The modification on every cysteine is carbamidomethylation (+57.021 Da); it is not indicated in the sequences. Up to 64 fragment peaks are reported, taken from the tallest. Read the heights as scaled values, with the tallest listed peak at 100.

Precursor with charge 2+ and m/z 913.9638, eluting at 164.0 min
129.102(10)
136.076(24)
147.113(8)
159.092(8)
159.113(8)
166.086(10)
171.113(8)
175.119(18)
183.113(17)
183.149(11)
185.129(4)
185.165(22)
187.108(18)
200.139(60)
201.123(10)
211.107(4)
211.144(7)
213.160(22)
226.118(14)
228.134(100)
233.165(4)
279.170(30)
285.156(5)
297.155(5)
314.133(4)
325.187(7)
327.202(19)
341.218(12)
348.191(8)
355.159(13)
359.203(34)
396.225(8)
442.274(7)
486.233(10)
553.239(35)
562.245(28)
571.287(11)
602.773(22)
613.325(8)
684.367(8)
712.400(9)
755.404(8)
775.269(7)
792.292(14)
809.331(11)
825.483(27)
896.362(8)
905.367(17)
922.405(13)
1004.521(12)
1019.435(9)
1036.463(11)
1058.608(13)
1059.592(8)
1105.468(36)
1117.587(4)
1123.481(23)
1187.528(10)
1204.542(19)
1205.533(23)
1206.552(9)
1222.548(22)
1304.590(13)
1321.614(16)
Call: NLGNSCYLNSVVQVLF
Confidence: 99%
Modifications: only the fixed ones | Formula: C81H127N21O25S | Calculated mass: 1825.9033 Da | Precursor error: +5.3 ppm | Bonds covered: 11 of 15 | Taxon: Mus musculus | Measured neutral mass: 1825.913 Da | Termini: one end was not made by the enzyme | Residues whose order the peaks leave open: N1-L2, N4-S5, C6-Y7, Q13-V14
Fragment matches: b2 (228.134), a2 (200.139), b10-H2O (1105.468), y2 (279.170), imm(Y) (136.076), b11-NH3 (1205.533), b10 (1123.481), b11 (1222.548), internal VL-CO (185.165), internal VL (213.160), b11-H2O (1204.542), internal VVQ (327.202), internal SV (187.108), b8-NH3 (905.367), b12 (1321.614), b7-NH3 (792.292), b12-NH3 (1304.590), b8 (922.405), internal QVL (341.218), b7 (809.331), b9 (1036.463), b5 (486.233), y1 (166.086), b9-NH3 (1019.435), internal LG (171.113), internal SV-CO (159.113), b3 (285.156), b2-NH3 (211.107)

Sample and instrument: Sample source (organism): Mus musculus. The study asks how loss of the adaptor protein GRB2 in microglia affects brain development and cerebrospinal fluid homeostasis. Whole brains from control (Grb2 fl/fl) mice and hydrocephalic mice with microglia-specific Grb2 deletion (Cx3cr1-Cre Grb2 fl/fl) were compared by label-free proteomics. Sample conditions: material: whole brain; genotype: microglia-specific Grb2 knockout (Cx3cr1-Cre Grb2 fl/fl); health: hydrocephalus. Peptides were generated by digestion with trypsin. Spectra from Q Exactive Plus, fragmentation method HCD.